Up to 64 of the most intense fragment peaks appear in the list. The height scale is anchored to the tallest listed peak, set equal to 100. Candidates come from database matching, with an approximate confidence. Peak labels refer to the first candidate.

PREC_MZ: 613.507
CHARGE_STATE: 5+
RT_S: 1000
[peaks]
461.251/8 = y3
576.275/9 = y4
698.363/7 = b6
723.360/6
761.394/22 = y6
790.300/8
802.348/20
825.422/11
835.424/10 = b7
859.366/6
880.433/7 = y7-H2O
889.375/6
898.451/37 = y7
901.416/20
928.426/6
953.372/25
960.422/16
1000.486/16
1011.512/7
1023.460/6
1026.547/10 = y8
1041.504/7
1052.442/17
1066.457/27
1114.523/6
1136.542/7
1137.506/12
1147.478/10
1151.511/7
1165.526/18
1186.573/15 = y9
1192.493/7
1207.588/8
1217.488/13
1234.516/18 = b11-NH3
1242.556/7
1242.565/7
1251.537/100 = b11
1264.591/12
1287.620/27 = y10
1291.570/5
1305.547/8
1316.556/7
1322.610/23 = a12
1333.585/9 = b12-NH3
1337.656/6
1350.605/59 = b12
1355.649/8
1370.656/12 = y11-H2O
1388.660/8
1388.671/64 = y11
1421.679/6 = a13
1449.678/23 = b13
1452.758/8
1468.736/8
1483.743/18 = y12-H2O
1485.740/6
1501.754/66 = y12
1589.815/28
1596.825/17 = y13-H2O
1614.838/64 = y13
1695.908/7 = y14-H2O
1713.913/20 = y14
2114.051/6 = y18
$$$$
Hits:
  NALYHVHN(deam)GEDVVLLTTC(cam)KHGKDWQK - fairly high, 90%
Chemical formula: C135H207N39O41S
Calculated mass: 3062.5032 Da
Share of listed intensity explained: 62%
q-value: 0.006
Observed mass: 3062.499 Da
Residues whose order the peaks leave open: N1-V6, G9-D11, G21-K22, W24-K26

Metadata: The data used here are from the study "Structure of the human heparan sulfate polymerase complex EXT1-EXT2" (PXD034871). organism=Homo sapiens. Purified EXT1-EXT2 complex separated by SDS-PAGE, in-gel trypsin digestion; nanoLC (Reprosil C18, 50 min gradient) coupled to Q Exactive Plus, data-dependent top-10 HCD, positive mode. Sample conditions: strain: FreeStyle 293-F; material: purified recombinant protein complex (EXT1-EXT2); genotype: co-expression of N-terminally truncated EXT1 and EXT2 (His-tagged, secreted); extract: in-gel trypsin digest. The peptides result from digestion with trypsin.